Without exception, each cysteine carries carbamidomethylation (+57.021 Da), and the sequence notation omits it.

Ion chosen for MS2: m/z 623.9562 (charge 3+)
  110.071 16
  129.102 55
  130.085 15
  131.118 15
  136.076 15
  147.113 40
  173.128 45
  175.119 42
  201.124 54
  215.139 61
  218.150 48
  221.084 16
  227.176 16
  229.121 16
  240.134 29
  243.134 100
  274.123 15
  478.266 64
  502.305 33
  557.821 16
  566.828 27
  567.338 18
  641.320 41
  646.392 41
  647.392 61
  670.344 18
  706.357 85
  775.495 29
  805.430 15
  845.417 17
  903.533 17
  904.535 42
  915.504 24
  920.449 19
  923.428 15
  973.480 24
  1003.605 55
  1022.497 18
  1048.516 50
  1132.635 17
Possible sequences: {"LCGEEPGSDAALHFNPR": "70%"}
Observed mass: 1868.847 Da
Ions assigned: H immonium (110.071), y1 (175.119), b2 (274.123), y12++ (641.320), y5 (670.344), y9-H2O (1022.497)

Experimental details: The sample was obtained from Bos taurus. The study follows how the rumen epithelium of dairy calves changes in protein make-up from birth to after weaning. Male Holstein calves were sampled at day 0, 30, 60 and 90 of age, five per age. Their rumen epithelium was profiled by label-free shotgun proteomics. Sample details: strain: Holstein; material: rumen epithelium. The enzyme used for digestion was trypsin. Spectra were recorded on Q Exactive HF using HCD fragmentation.